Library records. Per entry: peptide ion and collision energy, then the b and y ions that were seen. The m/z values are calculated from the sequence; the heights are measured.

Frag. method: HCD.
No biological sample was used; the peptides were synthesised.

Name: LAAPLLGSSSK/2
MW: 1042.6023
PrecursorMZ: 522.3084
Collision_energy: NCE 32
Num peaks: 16
147.113 2 y1
185.128 100 b2
234.145 3 y2
256.166 18 b3
321.177 4 y3
353.218 2 b4
394.729 90 y8(2+)
408.209 5 y4
430.248 16 y9(2+)
465.230 32 y5
466.302 2 b5
578.314 41 y6
691.398 20 y7
788.451 65 y8
859.488 23 y9
930.525 12 y10

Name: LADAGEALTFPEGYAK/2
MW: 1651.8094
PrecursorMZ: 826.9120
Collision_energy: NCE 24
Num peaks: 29
147.113 5 y1
185.128 18 b2
218.150 16 y2
300.155 48 b3
371.193 27 b4
381.213 4 y3
428.214 11 b5
438.235 13 y4
513.269 2 y9(2+)
557.257 39 b6
567.277 3 y5
628.294 41 b7
664.330 100 y6
677.338 3 y13(2+)
734.851 4 y14(2+)
741.378 25 b8
770.370 3 y15(2+)
811.398 64 y7
842.425 13 b9
912.446 99 y8
989.494 7 b10
1025.530 63 y9
1096.567 62 y10
1225.610 16 y11
1282.631 38 y12
1353.668 10 y13
1435.674 2 b14
1468.695 10 y14
1539.733 1 y15

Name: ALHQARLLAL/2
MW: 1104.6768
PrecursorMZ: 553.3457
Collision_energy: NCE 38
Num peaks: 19
132.102 14 y1
185.128 8 b2
203.139 10 y2
322.187 29 b3
339.196 29 b6(2+)
395.738 29 b7(2+)
450.246 5 b4
452.280 10 b8(2+)
461.285 44 y8(2+)
487.798 2 b9(2+)
521.283 2 b5
585.408 9 y5
656.445 56 y6
677.384 7 b6
784.504 100 y7
790.468 11 b7
903.552 4 b8
921.563 33 y8
974.589 2 b9

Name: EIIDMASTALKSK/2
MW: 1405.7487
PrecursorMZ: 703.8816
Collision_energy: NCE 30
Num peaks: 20
147.113 8 y1
234.145 22 y2
243.134 86 b2
356.218 7 b3
362.240 23 y3
468.763 12 y9(2+)
471.245 17 b4
475.324 12 y4
526.276 21 y10(2+)
546.361 12 y5
582.818 45 y11(2+)
602.285 3 b5
639.360 7 y12(2+)
647.409 15 y6
673.323 3 b6
734.441 60 y7
805.478 71 y8
936.518 40 y9
1051.545 100 y10
1164.629 70 y11

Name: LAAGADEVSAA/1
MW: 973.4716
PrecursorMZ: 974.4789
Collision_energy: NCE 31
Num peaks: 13
161.092 3 y2
185.128 18 b2
248.124 11 y3
256.166 15 b3
313.187 35 b4
347.193 7 y4
384.224 36 b5
499.251 57 b6
628.294 100 b7
727.362 51 b8
790.358 10 y9
814.394 23 b9
885.431 9 b10